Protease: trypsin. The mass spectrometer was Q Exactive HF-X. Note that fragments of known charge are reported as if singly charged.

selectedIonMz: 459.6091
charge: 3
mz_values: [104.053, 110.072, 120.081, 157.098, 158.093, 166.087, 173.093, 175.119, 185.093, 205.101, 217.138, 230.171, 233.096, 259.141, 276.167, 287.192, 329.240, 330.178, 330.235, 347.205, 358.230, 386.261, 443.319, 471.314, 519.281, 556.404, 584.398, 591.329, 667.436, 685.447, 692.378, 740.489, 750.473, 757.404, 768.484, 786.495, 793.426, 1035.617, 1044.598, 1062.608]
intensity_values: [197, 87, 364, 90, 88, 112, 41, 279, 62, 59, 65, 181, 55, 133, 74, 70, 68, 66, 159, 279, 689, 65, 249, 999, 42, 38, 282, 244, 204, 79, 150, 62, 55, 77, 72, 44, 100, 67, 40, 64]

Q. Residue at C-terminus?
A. Residue: arginine (R).

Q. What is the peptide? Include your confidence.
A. [+229.1629]-GAILTTMLATR
Probability: 99%

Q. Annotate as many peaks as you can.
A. 175.119 = y1 +R | 276.167 = y2 +T | 347.205 = y3 +A | 591.329 = y5 +ML | 692.378 = y6 +T | 793.426 = y7 +T | 287.192 = b1 +[+229.1629]-G | 358.230 = b2 +A | 471.314 = b3 +I | 584.398 = b4 +L | 685.447 = b5 +T | 786.495 = b6 +T | 158.093 = y1-NH3 | 259.141 = y2-NH3 | 330.178 = y3-NH3 | 667.436 = b5-H2O | 768.484 = b6-H2O | 330.235 = a2 | 443.319 = a3 | 556.404 = a4 | 173.093 = int. AT | 205.101 = int. TM-CO | 233.096 = int. TM | 104.053 = M immonium | 230.171 = intact tag